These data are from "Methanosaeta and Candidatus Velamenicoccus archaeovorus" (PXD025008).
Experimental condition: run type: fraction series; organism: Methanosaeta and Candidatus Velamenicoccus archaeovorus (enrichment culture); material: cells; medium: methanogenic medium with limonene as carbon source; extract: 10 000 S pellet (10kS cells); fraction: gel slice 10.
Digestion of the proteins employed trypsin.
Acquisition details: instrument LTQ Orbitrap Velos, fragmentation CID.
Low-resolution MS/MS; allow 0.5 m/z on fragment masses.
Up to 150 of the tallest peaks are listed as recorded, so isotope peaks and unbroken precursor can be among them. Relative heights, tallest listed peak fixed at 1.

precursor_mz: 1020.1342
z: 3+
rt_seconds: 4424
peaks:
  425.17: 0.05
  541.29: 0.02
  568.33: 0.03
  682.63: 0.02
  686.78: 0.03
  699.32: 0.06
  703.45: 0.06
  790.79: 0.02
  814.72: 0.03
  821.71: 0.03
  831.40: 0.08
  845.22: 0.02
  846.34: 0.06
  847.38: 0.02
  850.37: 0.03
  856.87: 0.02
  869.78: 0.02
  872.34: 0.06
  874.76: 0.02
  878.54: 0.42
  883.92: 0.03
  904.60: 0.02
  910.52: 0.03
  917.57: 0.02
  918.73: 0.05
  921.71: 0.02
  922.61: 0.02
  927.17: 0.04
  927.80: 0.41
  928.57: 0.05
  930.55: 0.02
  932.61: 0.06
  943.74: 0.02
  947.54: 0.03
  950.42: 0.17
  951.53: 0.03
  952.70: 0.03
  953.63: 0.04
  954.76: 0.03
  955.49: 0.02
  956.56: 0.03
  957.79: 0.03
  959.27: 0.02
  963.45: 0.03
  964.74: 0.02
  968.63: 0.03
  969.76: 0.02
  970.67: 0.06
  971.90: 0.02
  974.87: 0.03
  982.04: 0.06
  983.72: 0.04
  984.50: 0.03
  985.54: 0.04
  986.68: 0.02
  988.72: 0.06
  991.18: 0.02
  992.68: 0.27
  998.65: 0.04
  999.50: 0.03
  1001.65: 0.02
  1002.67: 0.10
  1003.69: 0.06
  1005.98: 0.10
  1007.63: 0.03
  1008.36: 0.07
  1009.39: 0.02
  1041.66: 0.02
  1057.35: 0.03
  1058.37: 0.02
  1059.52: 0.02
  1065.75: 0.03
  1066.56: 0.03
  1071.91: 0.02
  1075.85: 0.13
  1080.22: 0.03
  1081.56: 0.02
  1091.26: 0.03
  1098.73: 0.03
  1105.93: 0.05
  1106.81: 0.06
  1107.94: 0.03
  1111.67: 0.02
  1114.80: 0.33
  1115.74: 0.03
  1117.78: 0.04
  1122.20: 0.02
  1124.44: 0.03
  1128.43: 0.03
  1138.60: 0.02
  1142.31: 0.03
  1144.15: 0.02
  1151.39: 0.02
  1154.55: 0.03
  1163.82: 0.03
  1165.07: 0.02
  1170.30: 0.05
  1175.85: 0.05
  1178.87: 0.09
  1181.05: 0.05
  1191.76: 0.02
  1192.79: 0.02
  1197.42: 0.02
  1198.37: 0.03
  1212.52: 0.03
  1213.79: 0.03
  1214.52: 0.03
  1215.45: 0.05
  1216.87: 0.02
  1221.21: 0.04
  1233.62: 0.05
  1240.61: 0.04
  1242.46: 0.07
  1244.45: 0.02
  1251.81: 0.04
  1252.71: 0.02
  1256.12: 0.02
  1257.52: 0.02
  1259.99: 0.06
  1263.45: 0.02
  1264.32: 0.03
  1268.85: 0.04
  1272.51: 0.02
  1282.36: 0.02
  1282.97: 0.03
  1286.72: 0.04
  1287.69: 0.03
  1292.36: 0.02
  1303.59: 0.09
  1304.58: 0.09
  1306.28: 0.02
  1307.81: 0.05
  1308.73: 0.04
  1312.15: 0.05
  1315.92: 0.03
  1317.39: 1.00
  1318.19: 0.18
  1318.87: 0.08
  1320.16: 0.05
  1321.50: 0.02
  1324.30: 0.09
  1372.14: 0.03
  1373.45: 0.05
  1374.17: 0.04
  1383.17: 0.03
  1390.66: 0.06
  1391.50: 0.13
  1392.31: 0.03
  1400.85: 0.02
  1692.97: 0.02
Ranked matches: {"NVVVQYQPFPMPSSLENNPAFMM[Oxidation]DMR": "50%", "NVVVQYQPFPMPSSLENNPAFMMDM[Oxidation]R": "35%", "NVVVQYQPFPMPSSLENNPAFM[Oxidation]MDMR": "15%"}
The doubt is over which residue is modified.
Measured neutral mass: 3057.381 Da
Annotated peaks (best match):
568.33,y4
699.32,y5
703.45,b6
831.40,b7
846.34,y6
847.38,y6+i
878.54,y15^2
992.68,y17^2
1114.80,y19^2
1128.43,y9
1178.87,y20^2
1242.46,y10
1303.59,b11
1304.58,b11+i
1324.30,y22^2